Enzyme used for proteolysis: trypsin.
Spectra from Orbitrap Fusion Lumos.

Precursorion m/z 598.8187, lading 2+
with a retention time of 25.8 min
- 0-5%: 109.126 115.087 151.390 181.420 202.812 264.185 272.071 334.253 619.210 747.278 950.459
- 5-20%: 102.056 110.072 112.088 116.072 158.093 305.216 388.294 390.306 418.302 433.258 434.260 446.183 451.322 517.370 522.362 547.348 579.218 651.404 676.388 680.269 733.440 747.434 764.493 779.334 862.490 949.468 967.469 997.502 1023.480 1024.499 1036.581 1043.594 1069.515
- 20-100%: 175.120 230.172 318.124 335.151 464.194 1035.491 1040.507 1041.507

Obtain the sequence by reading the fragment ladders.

The 2+ precursor at m/z 598.8187 corresponds to a neutral mass of 1195.623 Da.

We read the y series from the C-terminus, starting from water plus a proton (19.018):
y1 175.120: +156.102 = R
y2 335.151: +160.031 = C(+57.02)
y3 464.194: +129.043 = E
y4 579.218: +115.024 = D
y5 680.269: +101.051 = T
y6 779.334: +99.065 = V
Between the last y ion and the whole peptide (MH+): 417.30 = L/I with the terminal +304.21

b ladder from the N-terminus, baseline proton = 1.007:
b1 418.302: +417.295 = L/I with the terminal +304.21
b2 517.370: +99.068 = V
b4 733.440: +216.070 = a gap (could be D + T, or E + S, in either order)
b5 862.490: +129.050 = E
Remaining mass between the last b ion and MH+ - H2O: 316.13 = a gap (could be C(+57.02) + R, in either order)

Answer: the peptide is (tmtpro)-LVTDEC(cam)R, with calculated mass 1195.619 Da. Caveat: nothing in these steps tells L from I.

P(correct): 99%
Interpreted peaks:
- y1, 175.120
- y2, 335.151
- y3, 464.194
- y4, 579.218
- y5, 680.269
- y6, 779.334
- b1, 418.302
- b2, 517.370
- b4, 733.440
- b5, 862.490
- y1-NH3, 158.093
- y2-NH3, 318.124
- y3-H2O, 446.183
- a1, 390.306
- imm. E, 102.056
- imm. R-NH3, 112.088
- cleaved tag, 305.216